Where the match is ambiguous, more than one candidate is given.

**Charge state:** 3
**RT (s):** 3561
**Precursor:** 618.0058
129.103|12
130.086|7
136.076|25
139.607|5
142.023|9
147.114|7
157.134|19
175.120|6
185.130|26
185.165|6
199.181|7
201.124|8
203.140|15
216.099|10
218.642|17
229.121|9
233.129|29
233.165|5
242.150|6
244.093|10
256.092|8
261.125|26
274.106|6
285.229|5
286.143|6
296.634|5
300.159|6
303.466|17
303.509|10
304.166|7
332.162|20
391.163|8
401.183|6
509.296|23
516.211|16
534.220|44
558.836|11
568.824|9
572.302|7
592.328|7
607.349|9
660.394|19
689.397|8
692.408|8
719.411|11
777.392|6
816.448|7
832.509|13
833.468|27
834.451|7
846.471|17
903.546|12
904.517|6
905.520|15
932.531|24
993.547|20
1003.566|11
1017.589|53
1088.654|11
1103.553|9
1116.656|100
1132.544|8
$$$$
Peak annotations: 203.140 [y2+ +LA], 834.451 [y17++], 185.130 [b2+ +LA], 832.509 [b9+], 903.546 [b10+ +A], 1017.589 [b11+ +N], 509.296 [b11++], 1116.656 [b12+ +V], 558.836 [b12++], 300.159 [y3-H2O+], 157.134 [a2+], 242.150 [GAI internal], 256.092 [ASD-H2O internal], 274.106 [ASD internal], 332.162 [PYA internal], 534.220 [PYASD internal], 136.076 [imm. Y]
Top hit: LAVGAIGHLANVPYASDLA - 90%
Formula: C84H134N22O25
Calculated monoisotopic mass: 1850.9890 Da
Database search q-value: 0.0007
Source protein: AT02348p (UQCR-C2, Q9VV75)
Protein positions: 422-440

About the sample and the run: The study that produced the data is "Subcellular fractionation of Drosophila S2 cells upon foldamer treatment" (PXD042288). Species: Drosophila melanogaster. Experimental condition: material: cultured cells; medium: Schneider's Drosophila medium; time: 48 h. Protease: trypsin. Instrument: Q Exactive HF, HCD.